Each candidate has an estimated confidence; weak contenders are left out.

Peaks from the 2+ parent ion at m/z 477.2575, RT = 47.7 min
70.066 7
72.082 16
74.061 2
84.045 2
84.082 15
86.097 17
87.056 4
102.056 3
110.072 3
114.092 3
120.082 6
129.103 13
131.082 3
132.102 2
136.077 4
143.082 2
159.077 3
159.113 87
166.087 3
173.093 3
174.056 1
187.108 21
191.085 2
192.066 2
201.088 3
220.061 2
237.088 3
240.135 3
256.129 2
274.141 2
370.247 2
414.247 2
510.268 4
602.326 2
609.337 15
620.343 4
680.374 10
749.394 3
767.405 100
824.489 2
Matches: {"SVSAVRTSF": 0.99}
Modified residues: none
Molecular formula: C41H68N12O14
Precursor mass error: +2.8 ppm
Matched intensity: 73%
Cleavages seen: 5 of 8
Protein: Rho GTPase-activating protein 31 (ARHGAP31, Q2M1Z3)
Species: Homo sapiens
Order taken from the database: S1-V2, R6-S8
Annotated peaks:
70.066 7 ?
72.082 16 immonium V
74.061 2 immonium T
84.045 2 ?
84.082 15 ?
86.097 17 ?
87.056 4 ?
102.056 3 ?
110.072 3 ?
114.092 3 ?
120.082 6 immonium F
129.103 13 ?
131.082 3 int. SA-CO
132.102 2 ?
136.077 4 ?
143.082 2 ?
159.077 3 int. SA
159.113 87 a2+
166.087 3 y1+
173.093 3 ?
174.056 1 ?
187.108 21 b2+
191.085 2 ?
192.066 2 ?
201.088 3 ?
220.061 2 ?
237.088 3 ?
240.135 3 ?
256.129 2 b3-H2O+
274.141 2 b3+
370.247 2 ?
414.247 2 int. SAVR
510.268 4 y4+
602.326 2 ?
609.337 15 y5+
620.343 4 ?
680.374 10 y6+
749.394 3 y7-H2O+
767.405 100 y7+
824.489 2 ?

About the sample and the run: The sample was prepared from Homo sapiens. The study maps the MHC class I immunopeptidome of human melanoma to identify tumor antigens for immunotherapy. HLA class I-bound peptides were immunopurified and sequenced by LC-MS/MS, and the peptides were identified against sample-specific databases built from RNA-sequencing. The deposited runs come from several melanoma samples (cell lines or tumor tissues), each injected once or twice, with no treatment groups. Experimental condition: extract: MHC class I immunoprecipitated peptides. Enzyme: none (no digestion step). Instrument used: orbitrap.